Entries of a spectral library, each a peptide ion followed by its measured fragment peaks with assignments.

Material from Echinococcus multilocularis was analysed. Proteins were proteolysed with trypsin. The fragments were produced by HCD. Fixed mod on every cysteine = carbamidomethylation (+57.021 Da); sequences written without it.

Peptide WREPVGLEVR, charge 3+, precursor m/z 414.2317
86.0970 | 999 Imm-L/I / 91.0550 | 50 / 102.0551 | 67 Imm-E / 110.0717 | 147 / 112.0871 | 45 Imm-R-NH3 /
119.0490 | 48 / 120.0811 | 425 / 129.1025 | 102 / 132.0809 | 97 / 136.0757 | 726 /
143.1179 | 181 int GL-CO / 147.0442 | 77 / 147.1127 | 60 / 158.0924 | 134 y1-NH3 / 159.0912 | 127 Imm-W /
170.0601 | 196 / 171.1128 | 98 int GL / 175.1189 | 478 y1 / 183.1129 | 53 / 199.1805 | 348 /
201.1237 | 181 / 215.9780 | 118 / 219.1491 | 119 / 227.1753 | 160 / 249.1595 | 256 /
257.1607 | 60 y2-NH3 / 262.1466 | 54 / 262.6346 | 56 / 271.1471 | 54 / 274.1874 | 377 y2 /
276.6317 | 218 b4-NH3^2 / 285.1445 | 59 b4^2 / 300.1557 | 64 int GLE / 302.6332 | 51 / 311.6588 | 73 /
312.1660 | 108 / 320.6790 | 45 / 322.1859 | 45 / 326.1620 | 57 b2-NH3 / 343.1858 | 75 b2 /
368.1959 | 45 / 375.2347 | 113 / 383.2010 | 75 int REP / 385.2199 | 44 y3-H2O / 401.2135 | 43 /
403.2296 | 264 y3 / 411.1987 | 45 / 421.2544 | 49 / 444.2349 | 54 a3 / 455.2020 | 92 b3-NH3 /
472.2295 | 248 b3 / 485.2460 | 86 / 503.2937 | 196 / 516.3152 | 59 y4 / 550.2985 | 208 /
569.2831 | 262 b4 / 573.3353 | 621 y5 / 579.3232 | 72 / 580.3261 | 131 / 602.3616 | 501 /
622.3057 | 81 / 640.3500 | 75 / 715.4503 | 89 / 725.3683 | 90 b6
Confidence in the match: very high

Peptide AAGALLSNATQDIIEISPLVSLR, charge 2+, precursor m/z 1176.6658
175.1192 | 235 y1 / 183.1497 | 49 int PL-CO / 185.1290 | 47 int AL / 197.1285 | 53 / 200.1031 | 251 b3 /
201.1242 | 47 int LS / 204.0868 | 41 / 211.1443 | 103 int PL / 226.1181 | 71 / 227.1751 | 47 int LL /
242.1503 | 124 int GAL / 243.1459 | 161 a4 / 268.1657 | 114 / 269.1247 | 43 / 271.1402 | 417 b4 /
285.1922 | 52 / 288.2036 | 62 y2 / 297.1194 | 49 / 302.6500 | 139 / 310.2135 | 47 int PLV /
311.2085 | 57 / 313.1870 | 232 int AGAL / 339.2031 | 300 / 340.1620 | 122 / 355.2344 | 48 int GALL /
356.2300 | 276 a5 / 375.2353 | 340 y3 / 381.2502 | 65 / 384.2246 | 446 b5 / 398.2768 | 48 /
426.2755 | 121 / 437.1789 | 47 / 452.2877 | 132 / 453.2427 | 113 / 469.3107 | 132 a6 /
471.2544 | 56 / 474.3027 | 111 y4 / 497.3095 | 133 b6 / 510.2580 | 58 / 550.2615 | 46 /
566.3286 | 51 b7-H2O / 663.3435 | 43 / 681.3588 | 52 b8-NH3 / 684.4407 | 518 y6 / 698.3807 | 46 b8 /
752.3928 | 74 b9-NH3 / 754.4476 | 42 y7-NH3 / 769.4265 | 107 b9 / 771.4733 | 999 y7 / 884.5596 | 328 y8 /
1013.5997 | 577 y9 / 1113.5453 | 46 b12 / 1126.6835 | 486 y10 / 1239.7695 | 255 y11 / 1354.7975 | 248 y12 /
1465.8518 | 67 / 1482.8569 | 166 y13 / 1583.8999 | 276 y14 / 1585.8911 | 58 / 1654.9490 | 150 y15 /
1768.9829 | 93 y16 / 1769.9635 | 59 / 1856.0255 | 191 y17 / 1857.0029 | 156
Confidence in the match: very high

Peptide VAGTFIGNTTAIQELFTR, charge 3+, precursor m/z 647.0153
136.0758 | 171 / 143.1179 | 413 a2 / 150.0579 | 107 / 157.1336 | 110 int AI-CO / 158.0923 | 102 y1-NH3 /
159.0763 | 78 int GT / 159.0911 | 61 / 171.1128 | 476 b2 / 175.1193 | 380 y1 / 183.1493 | 80 /
185.1289 | 64 int AI / 197.1281 | 93 / 201.1232 | 68 / 212.1031 | 148 int AGT-H2O / 228.1343 | 92 b3 /
230.1140 | 94 int AGT / 233.1648 | 175 int FI-CO / 242.1494 | 113 int IQ / 249.1233 | 88 int TF / 258.1078 | 112 int QE /
259.1393 | 140 y2-NH3 / 261.1602 | 65 int FI / 276.1665 | 232 y2 / 288.1359 | 152 / 297.1273 | 156 /
302.6273 | 107 / 302.6722 | 113 / 311.1703 | 71 b4-H2O / 329.1828 | 80 b4 / 359.1711 | 125 /
371.1910 | 83 int IQE / 377.1821 | 62 int AGTF / 383.1758 | 74 / 388.2076 | 182 y6-H2O^2 / 392.1818 | 81 /
406.2086 | 88 y3-NH3 / 423.2351 | 444 y3 / 439.7195 | 77 / 442.2203 | 63 / 454.7357 | 74 /
458.2408 | 101 b5-H2O / 463.7407 | 96 / 472.2540 | 95 / 476.2517 | 110 b5 / 490.2634 | 106 /
536.3198 | 551 y4 / 571.3201 | 75 b6-H2O / 589.3295 | 75 b6 / 665.3608 | 868 y5 / 775.4117 | 135 y6-H2O /
776.3955 | 279 y6-NH3 / 793.4202 | 999 y6 / 795.4139 | 80 / 906.5034 | 524 y7 / 926.4740 | 66 /
927.4698 | 72 / 960.5073 | 78 y8-NH3 / 977.5413 | 467 y8 / 1015.5195 | 94 b11-H2O / 1016.5047 | 61 b11-NH3 /
1027.5358 | 86 / 1078.5930 | 199 y9 / 1079.5773 | 88 / 1350.6809 | 88
Confidence in the match: very high

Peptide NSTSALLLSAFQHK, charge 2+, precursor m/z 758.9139
110.0717 | 641 Imm-H / 120.0810 | 324 Imm-F / 129.1025 | 500 y1-H2O / 130.0866 | 157 y1-NH3 / 136.0759 | 422 /
147.1129 | 297 y1 / 155.1182 | 207 / 156.0768 | 163 / 157.0609 | 235 / 159.0766 | 225 int SA /
159.0919 | 300 / 169.1337 | 676 / 171.0764 | 262 / 174.0874 | 406 a2 / 175.1191 | 202 /
187.0713 | 154 / 197.1286 | 388 / 202.0824 | 802 b2 / 203.1213 | 190 / 215.7132 | 142 /
223.0823 | 125 / 229.0986 | 123 / 242.1136 | 235 / 258.1080 | 195 / 266.1607 | 428 y2-H2O /
267.1088 | 193 / 268.1659 | 164 / 272.1602 | 185 int SAL / 284.1717 | 793 y2 / 285.1199 | 332 b3-H2O /
329.1458 | 181 / 354.1398 | 205 / 355.1968 | 168 / 372.1484 | 255 b4-H2O / 394.2192 | 204 y3-H2O /
395.2038 | 213 y3-NH3 / 412.2303 | 200 y3 / 425.1768 | 248 / 426.1596 | 187 / 443.1879 | 329 b5-H2O /
444.1703 | 201 b5-NH3 / 461.1943 | 124 b5 / 462.2399 | 241 / 502.2800 | 143 / 539.2480 | 143 /
556.2725 | 139 b6-H2O / 557.2589 | 196 b6-NH3 / 559.3005 | 279 y4 / 571.2623 | 141 / 574.2865 | 133 b6 /
630.3366 | 347 y5 / 684.3431 | 146 / 717.3674 | 940 y6 / 734.3538 | 265 / 812.4427 | 130 y7-H2O /
830.4527 | 999 y7 / 833.4286 | 146 / 934.4875 | 244 / 943.5394 | 827 y8 / 1021.5199 | 154 /
1056.6198 | 459 y9 / 1092.5541 | 286 / 1127.6588 | 240 y10 / 1214.6888 | 300 y11
Confidence in the match: very high